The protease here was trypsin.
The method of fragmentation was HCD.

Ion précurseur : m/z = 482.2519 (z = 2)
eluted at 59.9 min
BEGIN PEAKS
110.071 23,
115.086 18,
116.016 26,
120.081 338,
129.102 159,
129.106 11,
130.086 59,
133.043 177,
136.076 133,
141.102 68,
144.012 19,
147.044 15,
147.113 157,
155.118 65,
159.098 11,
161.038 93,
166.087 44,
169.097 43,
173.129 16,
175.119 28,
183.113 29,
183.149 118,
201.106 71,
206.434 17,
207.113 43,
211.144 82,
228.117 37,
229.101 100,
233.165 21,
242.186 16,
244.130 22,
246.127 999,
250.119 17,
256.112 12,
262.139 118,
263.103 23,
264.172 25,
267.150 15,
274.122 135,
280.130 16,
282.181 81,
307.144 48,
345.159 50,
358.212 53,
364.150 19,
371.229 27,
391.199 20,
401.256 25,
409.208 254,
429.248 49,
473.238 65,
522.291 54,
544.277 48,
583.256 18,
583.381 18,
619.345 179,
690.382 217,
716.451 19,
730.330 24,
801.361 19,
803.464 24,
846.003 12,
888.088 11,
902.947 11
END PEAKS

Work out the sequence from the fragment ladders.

Neutral mass 962.489 Da (precursor m/z 482.2519, 2+).

y ladder, starting at 19.018 for water plus a proton, read from the C-terminus:
y1 147.113: +128.095 = K
y2 262.139: +115.026 = D
y3 409.208: +147.069 = F
y4 522.291: +113.083 = L/I
y5 619.345: +97.054 = P
y6 690.382: +71.037 = A
y7 803.464: +113.082 = L/I
Taking the last y ion from MH+ leaves 160.03 = C(+57.02)

b ions in order from the N-terminus, measured from a proton (1.007):
b2 274.122: +273.115 = a gap that may be C(+57.02) + L/I, or S + W (this step gives no order)
b3 345.159: +71.037 = A

Answer: the peptide is C[Carbamidomethyl]IAPIFDK, with calculated mass 962.490 Da. Caveat: nothing in these steps tells L from I.

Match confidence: 99%
Annotated peaks: 147.11 y1 +K | 262.14 y2 +D | 409.21 y3 +F | 522.29 y4 +I | 619.35 y5 +P | 690.38 y6 +A | 803.46 y7 +I | 274.12 b2 +C[Carbamidomethyl]I | 345.16 b3 +A | 129.10 y1-H2O | 130.09 y1-NH3 | 244.13 y2-H2O | 391.20 y3-H2O | 256.11 b2-H2O | 133.04 a1 | 246.13 a2 | 141.10 internal-AP-CO | 169.10 internal-AP | 183.15 internal-PI-CO | 211.14 internal-PI | 263.10 internal-FD | 282.18 internal-IAP | 358.21 internal-PIF | 429.25 internal-APIF | 473.24 internal-PIFD | 120.08 imm. F